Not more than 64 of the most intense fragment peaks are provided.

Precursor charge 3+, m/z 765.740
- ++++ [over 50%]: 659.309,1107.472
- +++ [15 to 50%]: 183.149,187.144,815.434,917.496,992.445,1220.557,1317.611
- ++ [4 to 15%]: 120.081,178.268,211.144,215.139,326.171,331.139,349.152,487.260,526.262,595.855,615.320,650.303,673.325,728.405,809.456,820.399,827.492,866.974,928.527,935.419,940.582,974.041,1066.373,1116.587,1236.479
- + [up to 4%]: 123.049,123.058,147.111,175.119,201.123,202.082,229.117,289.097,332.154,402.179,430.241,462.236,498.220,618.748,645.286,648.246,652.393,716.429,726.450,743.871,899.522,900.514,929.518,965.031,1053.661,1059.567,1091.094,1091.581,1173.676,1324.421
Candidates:
- (+43.01)-ASFITDGEQLPSPRPAPLLSR: 0.65
- another sequence or form: 0.35
Precursor neutral mass: 2294.198 Da
Interpreted peaks:
175.119,y1
595.855,y11^2
652.393,y12^2
716.429,y13^2
809.456,y15^2
866.974,y16^2
917.496,y17^2
974.041,y18^2
1091.094,y20^2
202.082,b2
349.152,b3
462.236,b4
992.445,b9
820.399,b15^2
1173.676,y11-17
965.031,y18-18^2
331.139,b3-18
120.081,imm F

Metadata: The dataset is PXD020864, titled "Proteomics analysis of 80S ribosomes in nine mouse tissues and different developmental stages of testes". The sample comes from Mus musculus. Conditions of this sample: material: kidney; time: adult; extract: 80S ribosome (monosome) proteins. enzyme=trypsin. Which instrument and fragmentation? Orbitrap Fusion Lumos and HCD.